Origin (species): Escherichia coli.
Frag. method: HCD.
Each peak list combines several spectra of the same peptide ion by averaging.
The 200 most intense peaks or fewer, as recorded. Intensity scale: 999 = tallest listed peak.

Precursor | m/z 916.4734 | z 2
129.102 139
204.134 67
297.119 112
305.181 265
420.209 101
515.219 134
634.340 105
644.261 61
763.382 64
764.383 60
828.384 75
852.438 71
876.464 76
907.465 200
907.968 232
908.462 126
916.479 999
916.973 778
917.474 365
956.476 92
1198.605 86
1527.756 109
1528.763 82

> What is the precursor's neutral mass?
Applying (m/z − 1.00728) × 2 yields 1830.932 Da.

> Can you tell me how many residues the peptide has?
The peptide is 16 residues long.

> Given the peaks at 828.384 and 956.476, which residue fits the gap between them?
A gap of 128.092 fits lysine (K), residue mass 128.095.

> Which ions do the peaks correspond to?
204.134 → y2
305.181 → y3
420.209 → y4
634.340 → y6
763.382 → y7
876.464 → y8
515.219 → b4
644.261 → b5
828.384 → b7
956.476 → b8
1198.605 → b10
1527.756 → b13
129.102 → y1-H2O
907.465 → precursor-H2O^2
916.479 → precursor^2
764.383 → y7+i
907.968 → precursor-H2O^2+i
908.462 → precursor-H2O^2+2i
916.973 → precursor^2+i
917.474 → precursor^2+2i
1528.763 → b13+i

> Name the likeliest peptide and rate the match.
* ERNDELAKLETLDTGK	very high, 99%

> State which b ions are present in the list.
b4, b5, b7, b8, b10 and b13.

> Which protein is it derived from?
Betaine aldehyde dehydrogenase (betB, P17445), residues 81 to 96.

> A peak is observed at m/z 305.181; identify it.
The peak at m/z 305.181 is assigned to y3, which represents the last 3 residues (TGK), charge 1+.

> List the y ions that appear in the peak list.
y2, y3, y4, y6, y7 and y8.